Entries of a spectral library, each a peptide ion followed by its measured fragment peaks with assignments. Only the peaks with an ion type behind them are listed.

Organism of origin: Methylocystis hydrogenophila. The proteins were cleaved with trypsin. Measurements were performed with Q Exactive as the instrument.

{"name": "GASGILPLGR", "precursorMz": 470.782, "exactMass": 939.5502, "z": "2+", "mzs": [86.097, 101.071, 129.066, 143.118, 145.061, 171.113, 175.119, 198.087, 211.144, 216.098, 232.140, 240.134, 255.109, 258.145, 273.119, 278.184, 358.208, 368.193, 386.203, 424.265, 425.251, 442.277, 461.778, 481.280, 555.361, 668.445, 725.467, 812.498], "intensities": [43, 24, 23, 3, 3, 2, 6, 4, 3, 8, 4, 5, 19, 22, 11, 6, 16, 8, 9, 2, 5, 100, 3, 3, 80, 12, 24, 16], "ann": ["immonium L/I", "a(2)+", "b(2)+", "int(GI-CO)", "int(SG)", "int(GI)", "y(1)+", "b(3)-H2O+", "int(LP)", "b(3)+", "y(2)+", "int(SGI-H2O)", "b(4)-H2O+", "int(SGI)", "b(4)+", "y(5)++", "a(5)+", "b(5)-H2O+", "b(5)+", "y(4)-H2O+", "y(4)-NH3+", "y(4)+", "prec-H2O++", "b(6)-H2O+", "y(5)+", "y(6)+", "y(7)+", "y(8)+"]}
Confidence: 0.99

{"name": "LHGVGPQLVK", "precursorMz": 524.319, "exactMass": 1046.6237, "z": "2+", "mzs": [84.045, 84.081, 86.097, 101.071, 110.072, 129.102, 130.086, 147.113, 155.082, 223.156, 246.181, 251.150, 308.172, 345.188, 467.777, 641.398, 689.373, 740.466, 797.488, 802.460], "intensities": [7, 16, 69, 9, 35, 34, 17, 32, 7, 27, 14, 97, 15, 10, 100, 21, 18, 11, 98, 13], "ann": ["immonium Q-NH3", "immonium K-NH3", "immonium L/I", "immonium Q", "immonium H", "y(1)-H2O+", "y(1)-NH3+", "y(1)+", "int(GP)", "a(2)+", "y(2)+", "b(2)+", "b(3)+", "b(7)++", "y(9)++", "y(6)+", "b(7)+", "y(7)+", "y(8)+", "b(8)+"]}
Confidence: 0.99